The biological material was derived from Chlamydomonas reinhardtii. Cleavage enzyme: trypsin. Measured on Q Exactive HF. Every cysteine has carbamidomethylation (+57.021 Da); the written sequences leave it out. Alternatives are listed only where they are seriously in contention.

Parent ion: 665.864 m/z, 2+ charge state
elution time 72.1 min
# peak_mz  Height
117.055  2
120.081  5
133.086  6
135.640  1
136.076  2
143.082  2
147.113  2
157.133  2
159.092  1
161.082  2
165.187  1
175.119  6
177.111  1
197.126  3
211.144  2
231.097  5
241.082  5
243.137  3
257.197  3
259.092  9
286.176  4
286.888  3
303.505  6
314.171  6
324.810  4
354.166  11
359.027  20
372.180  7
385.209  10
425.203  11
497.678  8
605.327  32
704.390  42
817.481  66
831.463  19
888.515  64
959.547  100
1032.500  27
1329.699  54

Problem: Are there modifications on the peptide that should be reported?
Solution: Nope.

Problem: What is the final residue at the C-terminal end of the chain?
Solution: That is arginine (R).

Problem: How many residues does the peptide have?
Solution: 12 residues.

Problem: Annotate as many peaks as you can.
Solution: 175.119 = y_1 +R, 605.327 = y_5, 704.390 = y_6 +V, 817.481 = y_7 +L, 888.515 = y_8 +A, 959.547 = y_9 +A, 259.092 = b_2 +EE, 372.180 = b_3 +I, 241.082 = b_2-H2O, 354.166 = b_3-H2O, 425.203 = b_4-H2O, 231.097 = a_2, 143.082 = internal AA, 314.171 = internal EIA, 385.209 = internal EIAA

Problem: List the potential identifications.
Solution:
1. EEIAALVTELSR (very high)

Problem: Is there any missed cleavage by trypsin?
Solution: Missed sites: 0.

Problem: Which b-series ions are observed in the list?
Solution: b2 and b3.